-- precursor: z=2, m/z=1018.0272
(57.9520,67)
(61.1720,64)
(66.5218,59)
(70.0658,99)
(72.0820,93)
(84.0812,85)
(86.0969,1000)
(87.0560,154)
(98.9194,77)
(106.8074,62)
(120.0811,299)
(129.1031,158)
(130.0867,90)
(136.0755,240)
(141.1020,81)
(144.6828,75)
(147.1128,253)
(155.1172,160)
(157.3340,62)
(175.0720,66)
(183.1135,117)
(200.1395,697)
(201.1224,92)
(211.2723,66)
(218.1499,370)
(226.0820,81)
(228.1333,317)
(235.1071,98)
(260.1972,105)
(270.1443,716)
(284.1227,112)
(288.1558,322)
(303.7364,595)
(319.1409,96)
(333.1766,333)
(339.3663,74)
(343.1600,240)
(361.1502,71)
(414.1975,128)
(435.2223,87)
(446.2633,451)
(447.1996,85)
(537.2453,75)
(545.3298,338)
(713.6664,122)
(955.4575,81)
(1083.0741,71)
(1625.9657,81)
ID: SSLFGNQSQAQAASIVLDAK (confidence 90%)
Chemical formula: C87H143N25O31
Monoisotopic mass: 2034.0382 Da
Intensity explained: 62%
Bonds covered: 8 of 19
Protein match: Peptidoglycan transglycosylase/transpeptidas e (MrcB) (R53137_KAKDMLNK_00607, A0ABN9YPG0)
Protein positions: 331-350
Organism: Fructobacillus tropaeoli
Neutral mass: 2034.040 Da
Peak annotations: y1 147.1128; y2 218.1499; y3 333.1766; y4 446.2633; y5 545.3298; b2 175.0720; b3 288.1558; b4 435.2223; y1-H2O 129.1031; y1-NH3 130.0867; y2-H2O 200.1395; y2-NH3 201.1224; b3-H2O 270.1443; internal FGN 319.1409; internal FGNQ 447.1996; imm(V) 72.0820; imm(K-NH3) 84.0812; imm(L/I) 86.0969; imm(N) 87.0560; imm(F) 120.0811

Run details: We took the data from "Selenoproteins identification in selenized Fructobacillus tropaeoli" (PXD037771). Sample species: Fructobacillus tropaeoli. Sample details: strain: CRL 2034; material: cell-free extract; medium: MRSf; time: 24 h growth; extract: size-exclusion chromatography selenium peak fraction, trypsin digest. The proteins had been digested by trypsin. The measurements used Q Exactive HF as the mass spectrometer and HCD for fragmentation.